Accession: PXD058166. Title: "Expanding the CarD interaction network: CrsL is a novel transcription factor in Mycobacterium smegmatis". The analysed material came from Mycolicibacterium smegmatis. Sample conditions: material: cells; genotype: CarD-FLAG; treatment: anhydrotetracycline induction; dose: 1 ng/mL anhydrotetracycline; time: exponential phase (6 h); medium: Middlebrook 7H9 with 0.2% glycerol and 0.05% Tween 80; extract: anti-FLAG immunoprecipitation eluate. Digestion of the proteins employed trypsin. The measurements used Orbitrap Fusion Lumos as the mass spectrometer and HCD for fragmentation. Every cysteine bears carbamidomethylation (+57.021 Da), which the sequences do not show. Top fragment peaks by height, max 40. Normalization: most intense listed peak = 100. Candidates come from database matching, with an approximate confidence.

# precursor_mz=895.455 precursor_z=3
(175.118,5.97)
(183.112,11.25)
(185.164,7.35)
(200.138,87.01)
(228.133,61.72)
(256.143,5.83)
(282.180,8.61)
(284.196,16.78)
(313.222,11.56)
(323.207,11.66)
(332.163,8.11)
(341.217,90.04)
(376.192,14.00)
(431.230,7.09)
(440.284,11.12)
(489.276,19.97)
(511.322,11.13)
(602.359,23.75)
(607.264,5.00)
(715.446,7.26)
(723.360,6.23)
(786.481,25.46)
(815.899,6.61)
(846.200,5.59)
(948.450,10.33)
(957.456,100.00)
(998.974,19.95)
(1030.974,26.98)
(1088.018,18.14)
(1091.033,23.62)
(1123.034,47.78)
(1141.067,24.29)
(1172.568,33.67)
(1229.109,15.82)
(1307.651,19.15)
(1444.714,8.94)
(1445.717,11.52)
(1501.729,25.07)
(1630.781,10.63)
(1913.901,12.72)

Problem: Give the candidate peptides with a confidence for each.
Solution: NLLVAIM(ox)PWEGHNYEDAIILSNR
Confidence: 0.99

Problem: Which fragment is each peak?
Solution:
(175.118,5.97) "y1+"
(183.112,11.25) "none"
(185.164,7.35) "none"
(200.138,87.01) "a2+"
(228.133,61.72) "b2+"
(256.143,5.83) "none"
(282.180,8.61) "none"
(284.196,16.78) "LVA internal"
(313.222,11.56) "a3+"
(323.207,11.66) "b3-H2O+"
(332.163,8.11) "AIM(ox) internal"
(341.217,90.04) "b3+"
(376.192,14.00) "y3+"
(431.230,7.09) "VAIM(ox) internal"
(440.284,11.12) "b4+"
(489.276,19.97) "y4+"
(511.322,11.13) "b5+"
(602.359,23.75) "y5+"
(607.264,5.00) "PWEGH internal"
(715.446,7.26) "y6+"
(723.360,6.23) "none"
(786.481,25.46) "y7+"
(815.899,6.61) "none"
(846.200,5.59) "none"
(948.450,10.33) "y16-H2O++"
(957.456,100.00) "y16++"
(998.974,19.95) "y17-CH4SO++"
(1030.974,26.98) "y17++"
(1088.018,18.14) "none"
(1091.033,23.62) "y19-CH4SO++"
(1123.034,47.78) "y19++"
(1141.067,24.29) "none"
(1172.568,33.67) "y20++"
(1229.109,15.82) "y21++"
(1307.651,19.15) "y11+"
(1444.714,8.94) "y12+"
(1445.717,11.52) "y12+ M+1"
(1501.729,25.07) "y13+"
(1630.781,10.63) "y14+"
(1913.901,12.72) "y16+"

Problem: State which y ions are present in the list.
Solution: y1, y3, y4, y5, y6, y7, y11, y12, y13, y14, y16, y17, y19, y20 and y21.

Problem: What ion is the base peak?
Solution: The ion y16++ gives the peak at m/z 957.456; it corresponds to the last 16 residues (PWEGHNYEDAIILSNR), charge 2+.

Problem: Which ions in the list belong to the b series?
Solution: b2, b3, b4 and b5.

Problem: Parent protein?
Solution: DNA-directed RNA polymerase subunit beta (rpoB, P60281), residues 709 to 731.